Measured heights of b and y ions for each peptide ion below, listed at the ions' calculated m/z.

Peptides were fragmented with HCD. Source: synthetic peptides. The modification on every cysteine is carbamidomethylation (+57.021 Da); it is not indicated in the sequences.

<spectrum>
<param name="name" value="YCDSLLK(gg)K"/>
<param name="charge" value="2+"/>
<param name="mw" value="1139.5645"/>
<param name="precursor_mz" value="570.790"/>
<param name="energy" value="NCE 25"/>
<mass>147.113 324.101 389.251 439.128 489.258 502.335 526.160 615.419 639.244 702.451 752.328 817.478 977.508 994.466</mass>
<intensity>10.0 43.0 13.0 13.0 26.0 21.0 5.0 11.0 5.0 24.0 5.0 100.0 21.0 12.0</intensity>
<ann>"y1" "b2" "y2" "b3" "y7++" "y3" "b4" "y4" "b5" "y5" "b6" "y6" "y7" "b7"</ann>
</spectrum>

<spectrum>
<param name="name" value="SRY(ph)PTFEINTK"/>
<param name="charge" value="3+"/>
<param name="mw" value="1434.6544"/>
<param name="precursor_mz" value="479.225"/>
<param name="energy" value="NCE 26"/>
<mass>147.113 238.147 244.089 244.140 248.160 292.615 343.139 362.203 376.203 416.673 475.287 481.194 487.170 604.330 685.271 751.398 832.339 852.446 961.382</mass>
<intensity>20.0 5.0 2.0 3.0 10.0 4.0 21.0 23.0 24.0 9.0 64.0 9.0 52.0 100.0 60.0 43.0 13.0 8.0 8.0</intensity>
<ann>"y1" "y4++" "b3++" "b2" "y2" "b4++" "b5++" "y3" "y6++" "b6++" "y4" "b7++" "b3" "y5" "b5" "y6" "b6" "y7" "b7"</ann>
</spectrum>

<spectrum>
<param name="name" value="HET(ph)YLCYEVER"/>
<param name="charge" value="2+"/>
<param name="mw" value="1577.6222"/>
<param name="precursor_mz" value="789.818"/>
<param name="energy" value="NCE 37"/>
<mass>175.119 267.109 403.230 532.273 695.336 855.367 968.451 1131.514</mass>
<intensity>29.0 100.0 8.0 5.0 13.0 26.0 30.0 51.0</intensity>
<ann>"y1" "b2" "y3" "y4" "y5" "y6" "y7" "y8"</ann>
</spectrum>

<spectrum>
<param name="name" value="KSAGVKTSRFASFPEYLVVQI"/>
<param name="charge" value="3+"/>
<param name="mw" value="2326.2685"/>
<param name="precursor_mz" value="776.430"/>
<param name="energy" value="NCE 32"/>
<mass>132.102 216.134 260.160 287.171 344.193 359.229 443.261 571.356 684.375 732.902 797.423 828.443 878.954 915.537 935.497 985.031 1021.060 1034.565 1098.594 1133.643 1367.743</mass>
<intensity>9.0 2.0 30.0 2.0 1.0 10.0 6.0 2.0 17.0 3.0 68.0 2.0 94.0 1.0 100.0 48.0 2.0 12.0 2.0 1.0 5.0</intensity>
<ann>"y1" "b2" "y2" "b3" "b4" "y3" "b5" "b6" "b13++" "b14++" "b15++" "y14++" "b16++" "b9" "b17++" "b18++" "y18++" "b19++" "b20++" "b11" "b13"</ann>
</spectrum>

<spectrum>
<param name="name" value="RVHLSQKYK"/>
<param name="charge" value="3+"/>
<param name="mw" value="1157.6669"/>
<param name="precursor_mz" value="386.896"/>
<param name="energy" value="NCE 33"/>
<mass>147.113 197.121 253.664 256.177 297.180 310.176 361.209 383.727 393.236 425.256 438.271 506.320 506.788 566.330 593.352 653.362 721.410 766.446 849.505</mass>
<intensity>27.0 18.0 4.0 21.0 9.0 17.0 1.0 1.0 100.0 4.0 9.0 7.0 3.0 3.0 7.0 20.0 11.0 3.0 3.0</intensity>
<ann>"y1" "b3++" "b4++" "b2" "b5++" "y2" "b6++" "y6++" "b3" "b7++" "y3" "b4" "b8++" "y4" "b5" "y5" "b6" "y6" "b7"</ann>
</spectrum>

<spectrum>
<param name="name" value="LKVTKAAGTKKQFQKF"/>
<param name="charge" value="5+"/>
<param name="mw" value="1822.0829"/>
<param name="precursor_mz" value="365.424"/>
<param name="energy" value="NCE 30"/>
<mass>166.086 242.186 294.181 341.255 352.206 394.893 413.235 418.572 422.240 461.270 477.282 494.952 527.806 527.975 556.317 569.308 591.835 627.354 691.401 697.367 741.925 825.462</mass>
<intensity>100.0 17.9 73.7 10.5 7.4 15.8 20.0 10.5 12.6 23.2 21.1 29.5 11.6 28.4 45.3 18.9 57.9 69.5 12.6 11.6 5.3 12.6</intensity>
<ann>"y1" "b2" "y2" "b3" "y8+++" "y10+++" "y6++" "y11+++" "y3" "y12+++" "y7++" "y13+++" "y8++" "y14+++" "y9++" "y4" "y10++" "y11++" "y12++" "y5" "y13++" "y6"</ann>
</spectrum>

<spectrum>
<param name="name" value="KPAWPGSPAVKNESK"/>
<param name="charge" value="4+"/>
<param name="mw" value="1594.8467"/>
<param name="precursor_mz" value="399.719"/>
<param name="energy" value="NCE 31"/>
<mass>147.113 226.155 234.145 239.119 242.139 291.499 297.192 319.176 363.187 371.868 388.219 436.745 477.230 480.261 483.271 508.772 557.299 605.325 637.346 704.394 725.378 775.431 872.484 959.516 1016.537</mass>
<intensity>50.0 24.2 36.4 6.1 7.6 16.7 25.8 3.0 4.5 25.8 13.6 100.0 28.8 16.7 77.2 25.8 34.8 47.0 15.1 31.8 3.0 24.2 27.3 3.0 6.1</intensity>
<ann>"y1" "b2" "y2" "y4++" "b4++" "y8+++" "b3" "b6++" "y3" "y11+++" "y7++" "y8++" "y4" "y9++" "b4" "y10++" "y11++" "y5" "b6" "y6" "b14++" "y7" "y8" "y9" "y10"</ann>
</spectrum>

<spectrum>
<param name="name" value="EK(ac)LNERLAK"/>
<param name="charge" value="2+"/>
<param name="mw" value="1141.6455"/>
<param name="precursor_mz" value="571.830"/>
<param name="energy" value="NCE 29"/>
<mass>147.113 218.150 300.155 331.234 406.717 413.239 422.256 463.259 487.335 498.777 507.309 616.378 656.325 730.421 812.426 843.505 925.510 996.547</mass>
<intensity>30.0 16.0 39.0 4.0 5.0 7.0 10.0 6.0 17.0 7.0 37.0 14.0 2.0 62.0 6.0 100.0 9.0 35.0</intensity>
<ann>"y1" "y2" "b2" "y3" "b6++" "b3" "y7++" "b7++" "y4" "b8++" "y8++" "y5" "b5" "y6" "b6" "y7" "b7" "b8"</ann>
</spectrum>

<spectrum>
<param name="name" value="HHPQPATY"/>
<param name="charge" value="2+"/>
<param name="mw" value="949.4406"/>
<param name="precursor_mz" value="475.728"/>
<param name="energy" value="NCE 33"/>
<mass>182.081 250.622 275.125 283.129 299.148 334.667 385.191 451.219 500.236 668.326 769.374</mass>
<intensity>61.0 25.0 100.0 53.0 28.0 16.0 4.0 10.0 90.0 28.0 5.0</intensity>
<ann>"y1" "b4++" "b2" "y2" "b5++" "b6++" "b7++" "y4" "b4" "b6" "b7"</ann>
</spectrum>